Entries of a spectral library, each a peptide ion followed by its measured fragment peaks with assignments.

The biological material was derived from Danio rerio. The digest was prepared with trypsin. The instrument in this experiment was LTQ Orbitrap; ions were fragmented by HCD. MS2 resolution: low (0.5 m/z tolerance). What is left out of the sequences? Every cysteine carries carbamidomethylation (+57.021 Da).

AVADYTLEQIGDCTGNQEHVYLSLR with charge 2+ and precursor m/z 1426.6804
(175.16 291) "y1",
(344.17 240),
(357.19 587) "b4",
(375.25 571) "y3",
(475.32 215),
(488.32 305) "y4",
(651.37 1000) "y5",
(652.35 331) "y5 isotope",
(706.58 294),
(732.25 239),
(737.43 237),
(750.41 856) "y6",
(751.48 441) "y6 isotope",
(828.27 279),
(863.30 358) "b8",
(885.31 272),
(887.38 470) "y7",
(888.48 242) "y7 isotope",
(931.93 221) "y16 2+",
(938.44 258),
(941.97 271),
(988.30 229),
(991.47 258) "b9",
(1017.57 260),
(1094.41 219),
(1097.46 250),
(1104.50 303) "b10",
(1116.77 345) "y19 2+",
(1130.51 213),
(1139.81 218),
(1249.33 271),
(1307.18 284),
(1315.56 489) "y11",
(1342.54 310),
(1386.66 393),
(1417.83 363) "p-H2O 2+",
(1418.72 923),
(1748.81 601) "y15",
(1749.78 412) "y15 isotope",
(1750.89 255)
Assignment confidence: confident

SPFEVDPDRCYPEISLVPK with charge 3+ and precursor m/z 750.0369
(129.12 132) "y1-H2O",
(147.20 137) "y1",
(157.06 280) "a2",
(185.18 288) "b2",
(187.14 257),
(215.13 165),
(217.12 126),
(226.17 104) "y2-H2O",
(244.25 1000) "y2",
(245.15 179),
(262.11 121),
(332.18 137) "b3",
(374.24 99),
(442.33 107),
(461.23 169) "b4",
(560.31 109) "b5",
(589.16 103),
(675.21 133),
(721.31 296) "y18 3+",
(729.43 241),
(787.67 824) "y13 2+",
(788.47 322),
(796.50 205),
(805.46 105),
(844.65 112),
(845.35 184),
(853.62 104) "b14 2+",
(888.10 111) "b15-H2O 2+",
(894.67 238) "y15 2+",
(911.53 104),
(959.27 339) "y16 2+",
(959.95 139),
(986.06 129),
(1017.28 145),
(1018.00 121),
(1032.72 354) "y17 2+",
(1033.55 214),
(1172.59 131),
(1330.70 117),
(1331.63 119)
Assignment confidence: confident

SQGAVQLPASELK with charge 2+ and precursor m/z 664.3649
(129.20 193),
(147.26 155) "y1",
(169.14 128),
(181.16 142),
(199.06 130) "b2-NH3",
(216.19 399) "b2",
(225.26 148),
(260.16 130) "y2",
(262.27 109),
(273.09 310) "b3",
(314.83 141),
(344.16 335) "b4",
(403.26 151),
(453.27 118),
(454.38 121),
(514.79 148),
(521.30 195),
(523.14 178),
(544.21 148),
(571.26 152) "b6",
(577.46 132),
(644.31 1000) "y6",
(645.47 235) "y6 isotope",
(646.51 266),
(719.52 111),
(757.38 334) "y7",
(758.44 116) "y7 isotope",
(781.02 122),
(868.39 310),
(869.43 117),
(876.45 162),
(885.49 497) "y8",
(886.49 128) "y8 isotope",
(906.36 128),
(984.55 343) "y9",
(985.55 225) "y9 isotope",
(1029.43 151),
(1055.63 153) "y10",
(1112.65 828) "y11",
(1113.67 253) "y11 isotope"
Assignment confidence: confident

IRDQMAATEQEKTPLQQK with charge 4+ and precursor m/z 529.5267
(129.13 184) "y1-H2O",
(130.15 85),
(147.12 147) "y1",
(240.23 97),
(257.09 158) "b4 2+ or y2-H2O",
(258.11 171),
(275.24 143) "y2",
(276.33 212),
(284.80 512),
(308.84 296),
(320.36 108),
(335.78 81),
(344.32 134),
(385.31 166) "b3 or y3-H2O",
(386.23 128),
(402.32 72),
(403.25 88) "y3",
(438.34 86),
(485.28 142) "a4 or y13-H2O 3+",
(486.22 108),
(513.33 801) "b4",
(514.31 278) "b4 isotope",
(520.93 804),
(541.54 208) "y9-H2O 2+",
(613.37 335) "y5",
(614.56 234),
(616.33 177) "a5 or y16 3+",
(644.34 516) "b5",
(665.58 577) "y11 2+",
(692.03 292) "y12-H2O 2+",
(701.05 1000) "y12 2+",
(701.94 220),
(715.35 218) "b6",
(727.58 248) "y13-H2O 2+",
(736.55 544) "y13 2+",
(737.41 166),
(828.44 85),
(842.45 126) "y7",
(843.49 70) "y7 isotope",
(971.49 84) "y8"
Assignment confidence: confident